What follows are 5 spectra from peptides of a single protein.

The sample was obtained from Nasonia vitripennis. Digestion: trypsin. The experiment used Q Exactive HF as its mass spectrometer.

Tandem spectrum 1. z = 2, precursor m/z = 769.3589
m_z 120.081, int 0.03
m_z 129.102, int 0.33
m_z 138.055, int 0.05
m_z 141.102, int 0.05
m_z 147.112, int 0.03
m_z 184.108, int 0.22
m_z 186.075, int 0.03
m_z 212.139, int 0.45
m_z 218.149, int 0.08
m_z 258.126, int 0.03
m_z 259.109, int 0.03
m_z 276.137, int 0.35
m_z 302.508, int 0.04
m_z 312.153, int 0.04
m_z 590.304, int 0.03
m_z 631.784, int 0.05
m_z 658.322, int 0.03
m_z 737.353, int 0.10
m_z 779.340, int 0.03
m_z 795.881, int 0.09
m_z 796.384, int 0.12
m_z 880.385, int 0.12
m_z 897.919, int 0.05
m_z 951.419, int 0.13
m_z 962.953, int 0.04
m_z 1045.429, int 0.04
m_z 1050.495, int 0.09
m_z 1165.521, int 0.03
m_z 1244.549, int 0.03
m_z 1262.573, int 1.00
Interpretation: M(+15.99)KPDVATTEESDAK
Probability correct: 99%
Alternatives: nothing close
Labelled peaks:
m/z 129.102: y(1)-H2O
m/z 147.112: y(1)
m/z 212.139: b(2)-CH4SO
m/z 218.149: y(2)
m/z 258.126: b(2)-H2O
m/z 259.109: b(2)-NH3
m/z 276.137: b(2)
m/z 312.153: int. PDV
m/z 631.784: y(12)(2+)
m/z 658.322: b(6)
m/z 737.353: parent-CH4SO(2+)
m/z 779.340: y(7)
m/z 880.385: y(8)
m/z 951.419: y(9)
m/z 1050.495: y(10)
m/z 1165.521: y(11)
m/z 1244.549: y(12)-H2O
m/z 1262.573: y(12)

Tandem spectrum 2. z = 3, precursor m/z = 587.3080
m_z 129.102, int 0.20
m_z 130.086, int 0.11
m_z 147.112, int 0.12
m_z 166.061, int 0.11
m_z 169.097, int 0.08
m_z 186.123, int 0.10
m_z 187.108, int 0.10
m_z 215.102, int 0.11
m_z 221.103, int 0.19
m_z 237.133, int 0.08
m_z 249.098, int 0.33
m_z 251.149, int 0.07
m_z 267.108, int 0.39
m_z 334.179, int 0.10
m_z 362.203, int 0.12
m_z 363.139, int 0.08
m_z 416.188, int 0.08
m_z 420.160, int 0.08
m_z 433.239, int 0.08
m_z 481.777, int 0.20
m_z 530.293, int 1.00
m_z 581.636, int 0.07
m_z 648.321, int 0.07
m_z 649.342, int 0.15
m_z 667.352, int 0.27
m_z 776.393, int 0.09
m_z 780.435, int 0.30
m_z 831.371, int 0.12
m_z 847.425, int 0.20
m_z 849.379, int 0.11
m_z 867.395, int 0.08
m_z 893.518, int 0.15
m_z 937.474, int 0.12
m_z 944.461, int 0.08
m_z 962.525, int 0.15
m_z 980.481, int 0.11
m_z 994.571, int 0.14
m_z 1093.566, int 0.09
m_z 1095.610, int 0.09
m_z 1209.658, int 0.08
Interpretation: EHNGLNTTIIHPASQK
Probability correct: 99%
Alternatives: nothing close
Labelled peaks:
m/z 129.102: y(1)-H2O
m/z 130.086: y(1)-NH3
m/z 147.112: y(1)
m/z 169.097: int. PA
m/z 249.098: b(2)-H2O
m/z 251.149: int. IH
m/z 267.108: b(2)
m/z 334.179: y(6)(2+)
m/z 362.203: y(3)
m/z 363.139: b(3)-H2O
m/z 420.160: b(4)-H2O
m/z 433.239: y(4)
m/z 530.293: y(5)
m/z 581.636: parent-NH3(3+)
m/z 649.342: y(6)-H2O
m/z 667.352: y(6)
m/z 780.435: y(7)
m/z 849.379: b(8)-H2O
m/z 867.395: b(8)
m/z 893.518: y(8)
m/z 980.481: b(9)
m/z 994.571: y(9)
m/z 1093.566: b(10)
m/z 1095.610: y(10)
m/z 1209.658: y(11)

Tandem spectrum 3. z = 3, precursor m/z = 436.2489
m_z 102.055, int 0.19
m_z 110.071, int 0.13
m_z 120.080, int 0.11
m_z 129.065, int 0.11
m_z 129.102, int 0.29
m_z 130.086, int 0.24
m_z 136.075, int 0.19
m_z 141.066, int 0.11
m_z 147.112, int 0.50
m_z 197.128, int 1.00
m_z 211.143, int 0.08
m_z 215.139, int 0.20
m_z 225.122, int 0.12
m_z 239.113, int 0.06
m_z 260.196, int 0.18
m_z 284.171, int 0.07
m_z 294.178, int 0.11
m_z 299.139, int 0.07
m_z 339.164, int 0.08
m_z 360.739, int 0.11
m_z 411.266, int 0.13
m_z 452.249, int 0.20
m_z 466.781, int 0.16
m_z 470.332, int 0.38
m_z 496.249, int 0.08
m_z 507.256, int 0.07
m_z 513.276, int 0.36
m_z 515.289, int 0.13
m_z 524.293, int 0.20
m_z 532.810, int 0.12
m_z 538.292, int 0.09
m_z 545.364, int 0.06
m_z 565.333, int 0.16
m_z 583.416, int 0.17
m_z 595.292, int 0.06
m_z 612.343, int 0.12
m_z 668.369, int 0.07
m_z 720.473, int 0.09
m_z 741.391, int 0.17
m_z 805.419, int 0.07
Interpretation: ELNETHLPLLK
Probability correct: 99%
Alternatives: nothing close
Labelled peaks:
m/z 102.055: a(1)
m/z 110.071: imm. H
m/z 129.102: y(1)-H2O
m/z 130.086: y(1)-NH3
m/z 147.112: y(1)
m/z 211.143: int. LP
m/z 215.139: a(2)
m/z 225.122: b(2)-H2O
m/z 239.113: int. TH
m/z 260.196: y(2)
m/z 339.164: b(3)-H2O
m/z 360.739: y(6)(2+)
m/z 411.266: y(7)(2+)
m/z 466.781: y(8)-H2O(2+)
m/z 470.332: y(4)
m/z 524.293: y(9)-NH3(2+)
m/z 532.810: y(9)(2+)
m/z 583.416: y(5)
m/z 720.473: y(6)
Probably mixed in: QRLDVELGTFK (3+), giving y(2) 294.178, y(4) 452.249, b(4) 513.276, y(5) 565.333, b(5) 612.343, b(6) 741.391

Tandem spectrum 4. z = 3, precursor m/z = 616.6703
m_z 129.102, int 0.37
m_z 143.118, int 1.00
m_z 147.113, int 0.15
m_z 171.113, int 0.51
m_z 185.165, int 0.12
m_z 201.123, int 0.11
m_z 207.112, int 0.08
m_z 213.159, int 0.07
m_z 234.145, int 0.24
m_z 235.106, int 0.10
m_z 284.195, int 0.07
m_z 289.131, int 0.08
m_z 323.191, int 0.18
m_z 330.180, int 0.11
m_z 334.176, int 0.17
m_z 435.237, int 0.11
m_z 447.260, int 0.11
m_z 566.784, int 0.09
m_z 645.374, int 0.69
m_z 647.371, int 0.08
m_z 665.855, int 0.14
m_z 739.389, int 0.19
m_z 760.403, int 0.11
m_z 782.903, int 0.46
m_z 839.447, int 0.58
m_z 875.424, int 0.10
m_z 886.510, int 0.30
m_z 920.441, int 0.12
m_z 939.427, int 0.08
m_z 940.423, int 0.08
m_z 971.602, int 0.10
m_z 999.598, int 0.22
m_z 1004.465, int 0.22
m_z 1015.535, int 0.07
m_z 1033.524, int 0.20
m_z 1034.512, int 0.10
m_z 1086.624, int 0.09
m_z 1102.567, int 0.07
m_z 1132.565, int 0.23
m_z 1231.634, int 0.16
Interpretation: AVLSFVVKEDDPLC(+57.02)KK
Probability correct: 99%
Alternatives: nothing close
Labelled peaks:
m/z 129.102: y(1)-H2O
m/z 143.118: a(2)
m/z 147.113: y(1)
m/z 171.113: b(2)
m/z 185.165: int. VL-CO
m/z 201.123: int. LS
m/z 207.112: int. SF-CO
m/z 213.159: int. VL
m/z 235.106: int. SF
m/z 284.195: b(3)
m/z 289.131: int. C(+57.02)K
m/z 323.191: y(5)(2+)
m/z 334.176: int. SFV
m/z 435.237: y(3)
m/z 447.260: int. VLSF
m/z 566.784: y(9)(2+)
m/z 645.374: y(5)
m/z 665.855: y(11)(2+)
m/z 739.389: y(12)(2+)
m/z 760.403: y(6)
m/z 782.903: y(13)(2+)
m/z 839.447: y(14)(2+)
m/z 875.424: y(7)
m/z 1004.465: y(8)
m/z 1132.565: y(9)
m/z 1231.634: y(10)

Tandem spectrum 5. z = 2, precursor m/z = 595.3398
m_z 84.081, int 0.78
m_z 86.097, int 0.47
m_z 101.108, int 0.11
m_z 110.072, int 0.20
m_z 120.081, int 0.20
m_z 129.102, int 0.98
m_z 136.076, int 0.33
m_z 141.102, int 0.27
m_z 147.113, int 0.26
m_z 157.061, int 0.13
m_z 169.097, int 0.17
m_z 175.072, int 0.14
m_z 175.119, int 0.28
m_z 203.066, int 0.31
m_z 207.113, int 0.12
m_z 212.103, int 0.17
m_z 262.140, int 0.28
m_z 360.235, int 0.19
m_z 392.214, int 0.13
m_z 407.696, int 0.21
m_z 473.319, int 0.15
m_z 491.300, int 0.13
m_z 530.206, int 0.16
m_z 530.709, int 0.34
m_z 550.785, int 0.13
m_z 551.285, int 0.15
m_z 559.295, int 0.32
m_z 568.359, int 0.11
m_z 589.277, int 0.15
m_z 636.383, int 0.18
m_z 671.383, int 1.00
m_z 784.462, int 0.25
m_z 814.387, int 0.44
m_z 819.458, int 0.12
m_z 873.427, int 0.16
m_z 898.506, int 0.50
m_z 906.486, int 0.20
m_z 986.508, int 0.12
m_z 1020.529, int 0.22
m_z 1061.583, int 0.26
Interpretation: KYNLPASQLR
Probability correct: 99%
Alternatives: nothing close
Labelled peaks:
m/z 84.081: imm. K-NH3
m/z 86.097: imm. L/I
m/z 101.108: a(1)
m/z 136.076: imm. Y
m/z 175.119: y(1)
m/z 671.383: y(6)
m/z 784.462: y(7)
m/z 898.506: y(8)
m/z 1061.583: y(9)
Probably mixed in: APNSSLNLTGSK (2+), giving y(1) 147.113, b(2) 169.097, y(4) 392.214, y(8) 819.458, y(9) 906.486, y(10) 1020.529

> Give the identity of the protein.
m7GpppX diphosphatase (100121865, A0A7M7GFC5).

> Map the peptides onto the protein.
MKPDVATTEESDAK (22-35), EHNGLNTTIIHPASQK (125-140), ELNETHLPLLK (232-242), KYNLPASQLR (255-264), AVLSFVVKEDDPLCKK (315-330).

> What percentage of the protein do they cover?
They cover 67 of 346 residues (19%).